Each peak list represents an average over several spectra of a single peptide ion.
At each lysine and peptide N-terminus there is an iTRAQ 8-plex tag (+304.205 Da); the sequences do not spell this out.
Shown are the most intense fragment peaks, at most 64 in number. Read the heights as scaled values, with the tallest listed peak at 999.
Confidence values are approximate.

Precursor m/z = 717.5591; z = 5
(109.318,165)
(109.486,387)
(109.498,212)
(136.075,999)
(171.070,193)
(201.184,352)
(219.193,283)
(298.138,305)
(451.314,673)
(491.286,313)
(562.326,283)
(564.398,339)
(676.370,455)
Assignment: WANVYDPDDHWPEPAEYTDMIGLLK
Chance of being right: 0.60
Fragment assignments: 136.075 imm(Y), 451.314 y1, 676.370 b3, 564.398 y2, 491.286 b1, 298.138 internal-EPA, 562.326 b2

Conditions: This one is from Arabidopsis thaliana. Fragmentation: HCD.